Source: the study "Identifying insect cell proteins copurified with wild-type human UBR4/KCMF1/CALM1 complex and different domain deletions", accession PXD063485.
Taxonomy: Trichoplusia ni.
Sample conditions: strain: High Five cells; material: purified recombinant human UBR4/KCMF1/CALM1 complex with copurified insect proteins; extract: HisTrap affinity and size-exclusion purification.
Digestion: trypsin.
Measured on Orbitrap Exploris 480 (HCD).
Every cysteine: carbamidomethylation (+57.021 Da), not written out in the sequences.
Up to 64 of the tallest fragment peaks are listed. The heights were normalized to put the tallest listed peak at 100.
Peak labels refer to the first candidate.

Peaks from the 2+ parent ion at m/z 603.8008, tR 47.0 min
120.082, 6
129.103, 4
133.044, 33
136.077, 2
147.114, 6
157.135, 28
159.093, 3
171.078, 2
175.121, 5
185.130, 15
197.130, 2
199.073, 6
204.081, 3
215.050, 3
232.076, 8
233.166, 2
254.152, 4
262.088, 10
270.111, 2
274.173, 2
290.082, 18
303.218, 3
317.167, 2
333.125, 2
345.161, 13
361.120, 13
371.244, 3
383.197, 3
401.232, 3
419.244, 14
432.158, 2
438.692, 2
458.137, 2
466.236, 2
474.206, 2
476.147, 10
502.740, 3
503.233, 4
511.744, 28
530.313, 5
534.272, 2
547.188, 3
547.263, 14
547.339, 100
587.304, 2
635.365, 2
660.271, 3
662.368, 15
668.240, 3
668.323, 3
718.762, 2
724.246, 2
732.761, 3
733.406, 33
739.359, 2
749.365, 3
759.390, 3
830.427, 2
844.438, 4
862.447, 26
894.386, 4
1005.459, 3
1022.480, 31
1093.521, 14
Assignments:
mz,ion
147.114,y1
303.218,y2
547.339,y4
662.368,y5
733.406,y6
862.447,y7
1022.480,y8
511.744,y8(2+)
1093.521,y9
547.263,y9(2+)
185.130,b2
345.161,b3
474.206,b4
660.271,b6
129.103,y1-H2O
530.313,y4-NH3
844.438,y7-H2O
1005.459,y8-NH3
502.740,y8-H2O(2+)
503.233,y8-NH3(2+)
157.135,a2
317.167,a3
204.081,internal-AC-CO
232.076,internal-AC
262.088,internal-CE-CO
290.082,internal-CE
361.120,internal-ACE
401.232,internal-PFR
432.158,internal-ACEA
476.147,internal-CEAD
120.082,imm. F
133.044,imm. C(cam)
Peptide candidates:
1. LACEADPFRK (confident, 99%)
Mods: only the fixed ones
Error: +0.6 ppm
Bonds covered: 8 of 9
Organism: Trichoplusia ni
Observed mass: 1205.587 Da
Cleavage: one end was not made by the enzyme
Order taken from the database: P7-F8